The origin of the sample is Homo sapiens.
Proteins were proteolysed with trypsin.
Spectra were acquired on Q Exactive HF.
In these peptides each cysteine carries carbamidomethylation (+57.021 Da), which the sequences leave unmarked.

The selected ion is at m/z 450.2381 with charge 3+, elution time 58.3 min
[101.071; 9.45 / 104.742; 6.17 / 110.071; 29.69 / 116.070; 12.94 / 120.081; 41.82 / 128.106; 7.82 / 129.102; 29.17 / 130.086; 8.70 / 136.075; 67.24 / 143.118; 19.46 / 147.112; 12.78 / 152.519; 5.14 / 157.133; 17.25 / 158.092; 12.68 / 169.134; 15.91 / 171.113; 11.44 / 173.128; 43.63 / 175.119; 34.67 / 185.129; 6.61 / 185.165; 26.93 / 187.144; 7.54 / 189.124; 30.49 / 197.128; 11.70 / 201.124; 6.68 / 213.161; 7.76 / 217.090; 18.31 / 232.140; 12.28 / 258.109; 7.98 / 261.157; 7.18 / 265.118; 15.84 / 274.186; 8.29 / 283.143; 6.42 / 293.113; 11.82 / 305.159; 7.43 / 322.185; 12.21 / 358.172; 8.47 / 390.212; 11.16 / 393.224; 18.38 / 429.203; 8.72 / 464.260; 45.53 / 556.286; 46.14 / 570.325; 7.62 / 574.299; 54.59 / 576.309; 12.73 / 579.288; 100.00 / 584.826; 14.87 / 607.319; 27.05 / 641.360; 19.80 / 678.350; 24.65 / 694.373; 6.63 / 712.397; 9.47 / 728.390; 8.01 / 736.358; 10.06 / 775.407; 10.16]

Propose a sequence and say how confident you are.
#1 KNFPSPVDAAFR 99%

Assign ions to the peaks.
- 579.288: y5
- 574.299: b5
- 556.286: b5-H2O
- 464.260: y4
- 120.081: F immonium
- 175.119: y1
- 678.350: y6
- 393.224: y3
- 169.134: internal PV-CO
- 158.092: y1-NH3
- 322.185: y2
- 197.128: internal PV
- 390.212: b3
- 775.407: y7
- 258.109: internal DAA
- 305.159: y2-NH3

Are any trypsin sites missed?
missed=1; after K1.

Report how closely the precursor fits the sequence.
Since the calculated m/z is 450.2385, the error works out to -0.8 ppm.

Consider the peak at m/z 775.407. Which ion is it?
The ion y7 gives the peak at m/z 775.407; it corresponds to the last 7 residues (PVDAAFR), charge 1+.